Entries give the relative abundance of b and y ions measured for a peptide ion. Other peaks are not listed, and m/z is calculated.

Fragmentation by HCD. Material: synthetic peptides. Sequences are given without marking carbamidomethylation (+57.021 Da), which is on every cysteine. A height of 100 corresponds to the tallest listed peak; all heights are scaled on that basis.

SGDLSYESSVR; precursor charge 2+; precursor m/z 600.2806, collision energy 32
145.061 -> I=16 b2
175.119 -> I=8 y1
260.088 -> I=100 b3
274.187 -> I=2 y2
361.219 -> I=5 y3
373.172 -> I=5 b4
414.198 -> I=2 y7++
448.251 -> I=27 y4
460.204 -> I=5 b5
577.294 -> I=34 y5
740.357 -> I=55 y6
827.389 -> I=98 y7
940.473 -> I=14 y8
1055.500 -> I=4 y9
1112.522 -> I=1 y10

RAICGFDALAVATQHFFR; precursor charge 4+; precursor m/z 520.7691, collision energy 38
175.119 -> I=28 y1
228.146 -> I=9 b2
303.661 -> I=13 y4++
322.187 -> I=18 y2
341.230 -> I=33 b3
353.179 -> I=1 b6++
367.690 -> I=1 y5++
410.692 -> I=2 b7++
418.214 -> I=16 y6++
453.733 -> I=35 y7++
469.256 -> I=31 y3
501.260 -> I=26 b4
503.267 -> I=20 y8++
538.271 -> I=2 b10++
538.785 -> I=21 y9++
558.282 -> I=100 b5
595.327 -> I=5 y10++
606.315 -> I=49 y4
705.350 -> I=15 b6
734.373 -> I=27 y5
820.377 -> I=99 b7
835.421 -> I=48 y6
891.414 -> I=44 b8
906.458 -> I=84 y7
1005.526 -> I=24 y8
1076.564 -> I=18 y9

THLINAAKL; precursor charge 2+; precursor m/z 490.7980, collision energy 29
132.102 -> I=5 y1
239.114 -> I=100 b2
260.197 -> I=38 y2
331.234 -> I=8 y3
352.198 -> I=46 b3
440.274 -> I=31 y8++
465.282 -> I=11 b4
516.314 -> I=13 y5
579.325 -> I=10 b5
629.398 -> I=28 y6
650.362 -> I=35 b6
721.399 -> I=52 b7
742.482 -> I=73 y7

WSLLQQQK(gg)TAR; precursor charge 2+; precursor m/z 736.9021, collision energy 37
175.119 -> I=25 y1
246.156 -> I=13 y2
274.119 -> I=35 b2
347.204 -> I=20 y3
387.203 -> I=9 b3
589.342 -> I=20 y4
717.400 -> I=34 y5
845.459 -> I=73 y6
973.517 -> I=100 y7
1086.601 -> I=67 y8
1199.686 -> I=31 y9
1286.718 -> I=22 y10

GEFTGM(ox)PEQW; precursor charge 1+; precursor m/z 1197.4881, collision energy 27
205.097 -> I=1 y1
333.156 -> I=14 y2
435.187 -> I=2 b4
462.198 -> I=1 y3
492.209 -> I=3 b5
559.251 -> I=100 y4
639.244 -> I=19 b6
706.286 -> I=5 y5
736.297 -> I=2 b7
763.308 -> I=3 y6
864.356 -> I=4 y7
865.340 -> I=8 b8
993.398 -> I=13 b9
1011.424 -> I=6 y8

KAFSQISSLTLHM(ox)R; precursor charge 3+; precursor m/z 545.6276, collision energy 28
175.119 -> I=15 y1
200.139 -> I=15 b2
230.110 -> I=19 y3++
281.653 -> I=4 b5++
286.652 -> I=19 y4++
322.154 -> I=23 y2
337.176 -> I=38 y5++
338.195 -> I=8 b6++
347.208 -> I=4 b3
381.711 -> I=19 b7++
393.718 -> I=19 y6++
425.227 -> I=4 b8++
437.234 -> I=15 y7++
459.213 -> I=77 y3
480.750 -> I=31 y8++
532.293 -> I=23 b10++
537.292 -> I=12 y9++
562.298 -> I=46 b5
572.297 -> I=54 y4
601.322 -> I=12 y10++
644.838 -> I=31 y11++
657.364 -> I=15 b12++
673.345 -> I=85 y5
675.382 -> I=31 b6
718.372 -> I=81 y12++
753.890 -> I=100 y13++
762.414 -> I=15 b7
786.429 -> I=23 y6
849.446 -> I=42 b8
873.461 -> I=27 y7
960.493 -> I=38 y8
962.531 -> I=23 b9
1063.578 -> I=8 b10
1073.577 -> I=8 y9
1176.662 -> I=4 b11

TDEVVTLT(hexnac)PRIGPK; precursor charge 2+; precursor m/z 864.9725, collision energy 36
217.082 -> I=52 b2
244.166 -> I=2 y2
301.187 -> I=3 y3
346.124 -> I=100 b3
414.271 -> I=3 y4
445.193 -> I=43 b4
544.261 -> I=6 b5
667.425 -> I=48 y6
971.552 -> I=18 y7
1084.636 -> I=19 y8
1185.684 -> I=44 y9
1284.752 -> I=38 y10
1383.821 -> I=7 y11

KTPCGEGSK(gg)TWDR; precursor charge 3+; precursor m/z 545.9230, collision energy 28
175.119 -> I=9 y1
230.150 -> I=13 b2
289.140 -> I=2 y4++
290.146 -> I=6 y2
410.209 -> I=9 y5++
453.725 -> I=8 y6++
476.225 -> I=18 y3
482.236 -> I=8 y7++
487.233 -> I=3 b4
530.248 -> I=4 b9++
544.255 -> I=2 b5
546.757 -> I=1 y8++
575.268 -> I=4 y9++
577.273 -> I=38 y4
580.772 -> I=4 b10++
655.283 -> I=9 y10++
673.297 -> I=5 b6
703.810 -> I=100 y11++
730.319 -> I=4 b7
731.325 -> I=3 b12++
754.333 -> I=22 y12++
817.351 -> I=5 b8
819.411 -> I=5 y5
906.443 -> I=2 y6
963.464 -> I=5 y7
1092.507 -> I=2 y8
1149.528 -> I=6 y9